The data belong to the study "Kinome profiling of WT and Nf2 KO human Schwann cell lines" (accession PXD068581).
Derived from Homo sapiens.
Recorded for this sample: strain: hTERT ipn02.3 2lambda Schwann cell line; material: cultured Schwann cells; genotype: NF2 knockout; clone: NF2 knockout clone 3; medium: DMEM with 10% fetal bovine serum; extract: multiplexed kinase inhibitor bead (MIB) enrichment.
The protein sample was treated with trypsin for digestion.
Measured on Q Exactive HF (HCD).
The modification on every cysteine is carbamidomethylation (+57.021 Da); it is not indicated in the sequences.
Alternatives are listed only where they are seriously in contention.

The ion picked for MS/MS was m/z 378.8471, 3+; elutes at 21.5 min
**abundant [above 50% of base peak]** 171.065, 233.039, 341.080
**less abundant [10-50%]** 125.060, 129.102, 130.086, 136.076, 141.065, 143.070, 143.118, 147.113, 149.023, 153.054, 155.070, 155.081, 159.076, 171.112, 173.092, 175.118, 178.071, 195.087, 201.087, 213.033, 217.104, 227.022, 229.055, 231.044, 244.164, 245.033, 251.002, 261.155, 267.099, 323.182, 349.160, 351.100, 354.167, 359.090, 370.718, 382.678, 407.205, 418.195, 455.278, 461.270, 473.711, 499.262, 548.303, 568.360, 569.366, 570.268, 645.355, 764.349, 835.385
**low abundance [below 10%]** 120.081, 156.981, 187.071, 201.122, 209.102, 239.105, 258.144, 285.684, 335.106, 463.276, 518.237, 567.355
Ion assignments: y1 +R = 175.12, y3 +TM = 407.21, y4 +Y = 570.27, y5^2 +H = 354.17, y6 +G = 764.35, y6^2 = 382.68, y7 +A = 835.39, y7^2 = 418.20, y9^2 +AE = 518.24, b2 +VA = 171.11, y8-H2O^2 = 473.71, a2 = 143.12, imm. Y = 136.08
Likeliest peptide: VAEAGHYTMR
Reliability: firm, 99%
PTMs: none
Precursor error: -8.2 ppm
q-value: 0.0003
From protein: Platelet-derived growth factor receptor beta (PDGFRB, P09619)
Residues: 388-397
Protein's organism: Homo sapiens
Observed mass: 1133.519 Da